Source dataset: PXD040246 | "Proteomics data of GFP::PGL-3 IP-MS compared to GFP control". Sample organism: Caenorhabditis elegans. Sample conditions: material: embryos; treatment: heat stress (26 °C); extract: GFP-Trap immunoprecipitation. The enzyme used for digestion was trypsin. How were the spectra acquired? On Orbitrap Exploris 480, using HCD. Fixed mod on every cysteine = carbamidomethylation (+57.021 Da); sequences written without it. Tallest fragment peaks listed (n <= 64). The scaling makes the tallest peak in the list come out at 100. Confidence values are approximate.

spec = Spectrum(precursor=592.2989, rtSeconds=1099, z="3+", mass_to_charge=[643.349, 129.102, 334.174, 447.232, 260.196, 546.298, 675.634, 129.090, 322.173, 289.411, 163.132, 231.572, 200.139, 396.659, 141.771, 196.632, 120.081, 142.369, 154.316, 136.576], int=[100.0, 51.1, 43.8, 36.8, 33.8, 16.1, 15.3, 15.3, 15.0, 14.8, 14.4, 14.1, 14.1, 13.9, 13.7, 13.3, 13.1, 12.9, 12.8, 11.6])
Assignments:
m/z 120.081: Imm-F
m/z 200.139: b2
m/z 447.232: y4
m/z 546.298: y5
m/z 643.349: y6
Putative peptide: AKTEQFAQNNPVNGTR - fairly confident
Intensity explained: 38%; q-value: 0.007; Organism: Caenorhabditis elegans; Measured neutral mass: 1773.875 Da; Residues the ladder does not order: A1-K2, T3-N10, N13-R16